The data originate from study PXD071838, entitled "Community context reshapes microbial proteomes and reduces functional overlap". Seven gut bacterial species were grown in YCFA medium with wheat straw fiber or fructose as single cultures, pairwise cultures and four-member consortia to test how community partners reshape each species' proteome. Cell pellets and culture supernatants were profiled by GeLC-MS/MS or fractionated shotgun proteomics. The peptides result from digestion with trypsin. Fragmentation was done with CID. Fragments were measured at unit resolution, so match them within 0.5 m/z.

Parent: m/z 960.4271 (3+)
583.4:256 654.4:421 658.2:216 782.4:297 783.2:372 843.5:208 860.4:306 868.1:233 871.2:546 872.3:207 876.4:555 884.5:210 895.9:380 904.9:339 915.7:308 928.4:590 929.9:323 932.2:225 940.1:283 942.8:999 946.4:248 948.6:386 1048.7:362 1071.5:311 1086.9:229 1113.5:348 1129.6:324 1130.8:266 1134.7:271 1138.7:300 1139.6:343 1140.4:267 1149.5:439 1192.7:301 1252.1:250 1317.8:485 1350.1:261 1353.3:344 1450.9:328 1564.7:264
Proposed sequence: VFLHPN[+0.9840]AEDDPTLDWGSDSQAM[+15.9949]NFR 70%
Fragment annotation: y4 (583.4); y5 (654.4); y6 (782.4); y9 (1071.5); y15^2 (871.2); y16^2 (928.4); b10 (1139.6); b13 (1450.9); b14^2 (783.2); b15^2 (876.4); b16^2 (904.9); b17^2 (948.6); b20^2 (1113.5); b24^2 (1353.3); y20-H2O^2 (1134.7); b10 13C (1140.4)